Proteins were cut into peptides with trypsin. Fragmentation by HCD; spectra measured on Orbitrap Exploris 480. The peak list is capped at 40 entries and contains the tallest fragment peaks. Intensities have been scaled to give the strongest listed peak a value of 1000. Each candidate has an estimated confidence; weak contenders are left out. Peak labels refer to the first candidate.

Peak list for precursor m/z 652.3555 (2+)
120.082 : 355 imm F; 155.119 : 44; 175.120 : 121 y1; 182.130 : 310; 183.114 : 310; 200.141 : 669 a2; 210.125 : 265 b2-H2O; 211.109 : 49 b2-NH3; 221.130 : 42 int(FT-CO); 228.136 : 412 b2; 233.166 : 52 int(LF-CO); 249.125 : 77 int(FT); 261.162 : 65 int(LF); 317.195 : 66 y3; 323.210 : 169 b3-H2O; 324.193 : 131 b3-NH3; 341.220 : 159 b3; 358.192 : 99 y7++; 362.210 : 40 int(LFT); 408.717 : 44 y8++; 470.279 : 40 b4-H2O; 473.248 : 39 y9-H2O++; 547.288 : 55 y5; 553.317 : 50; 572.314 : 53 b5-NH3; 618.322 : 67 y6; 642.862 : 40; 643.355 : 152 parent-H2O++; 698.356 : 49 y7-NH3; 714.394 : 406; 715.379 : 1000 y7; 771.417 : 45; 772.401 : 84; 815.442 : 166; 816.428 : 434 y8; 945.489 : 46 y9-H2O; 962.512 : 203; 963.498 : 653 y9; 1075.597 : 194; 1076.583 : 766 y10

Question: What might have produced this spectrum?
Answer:
* QVLFTPATQ(+0.98)AAR [0.95]

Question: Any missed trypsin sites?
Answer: None present.

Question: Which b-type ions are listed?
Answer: b2 and b3.

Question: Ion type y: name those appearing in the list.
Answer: y1, y3, y5, y6, y7, y8, y9 and y10.

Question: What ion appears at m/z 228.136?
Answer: m/z 228.136 = b2; the first 2 residues (QV), charge 1+.